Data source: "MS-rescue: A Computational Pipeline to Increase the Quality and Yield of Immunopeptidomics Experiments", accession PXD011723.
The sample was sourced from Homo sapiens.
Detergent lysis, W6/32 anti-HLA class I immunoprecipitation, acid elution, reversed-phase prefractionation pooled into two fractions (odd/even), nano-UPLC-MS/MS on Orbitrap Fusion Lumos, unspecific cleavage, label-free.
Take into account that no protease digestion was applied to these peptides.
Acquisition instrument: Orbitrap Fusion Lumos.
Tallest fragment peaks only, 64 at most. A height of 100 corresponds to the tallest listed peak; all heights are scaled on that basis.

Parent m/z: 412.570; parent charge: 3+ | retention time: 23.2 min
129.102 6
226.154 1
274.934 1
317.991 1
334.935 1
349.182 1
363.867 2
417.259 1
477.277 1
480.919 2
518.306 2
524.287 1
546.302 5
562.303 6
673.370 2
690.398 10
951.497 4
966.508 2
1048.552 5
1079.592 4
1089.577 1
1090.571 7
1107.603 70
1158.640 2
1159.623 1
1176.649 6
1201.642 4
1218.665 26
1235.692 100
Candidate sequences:
- RLFEGRSSRK (highly likely)
Elemental formula: C52H90N20O15
Calculated monoisotopic mass: 1234.6895 Da
Share of listed intensity explained: 48%
Bonds covered: 5 of 9
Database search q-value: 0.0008
From protein: Poly(ADP-ribose) glycohydrolase (PARG, Q86W56)
Taxon: Homo sapiens
Fragment ions: 1235.692 precursor; 690.398 y6; 129.102 y1-H2O; 546.302 b4; 1079.592 y9; 518.306 a4; 966.508 y8; 673.370 y6-NH3; 477.277 y4; 417.259 b3